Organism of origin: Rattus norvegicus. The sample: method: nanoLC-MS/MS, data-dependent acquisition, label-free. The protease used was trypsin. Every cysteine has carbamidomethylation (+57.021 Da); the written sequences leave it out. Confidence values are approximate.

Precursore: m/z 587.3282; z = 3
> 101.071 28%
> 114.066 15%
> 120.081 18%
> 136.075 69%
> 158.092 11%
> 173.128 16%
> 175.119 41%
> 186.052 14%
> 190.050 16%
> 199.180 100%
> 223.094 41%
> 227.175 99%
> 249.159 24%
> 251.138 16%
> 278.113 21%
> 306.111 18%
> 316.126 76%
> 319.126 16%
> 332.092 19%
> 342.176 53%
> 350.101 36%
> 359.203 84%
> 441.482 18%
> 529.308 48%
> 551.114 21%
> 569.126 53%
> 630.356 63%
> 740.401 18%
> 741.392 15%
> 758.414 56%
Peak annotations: 101.071 = imm(Q), 136.075 = imm(Y), 158.092 = y1-NH3+, 175.119 = y1+, 199.180 = a2+, 227.175 = b2+, 278.113 = internal YN, 342.176 = y3-NH3+, 359.203 = y3+, 529.308 = y5+, 630.356 = y6+, 740.401 = y7-H2O+, 741.392 = y7-NH3+, 758.414 = y7+
Assignment: LLIYNANSLQTGIPSR, probable
Elemental formula: C78H130N22O24
Matched intensity: 63%
Backbone bonds with an ion: 6 of 15
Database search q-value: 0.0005
Precursor neutral mass: 1758.963 Da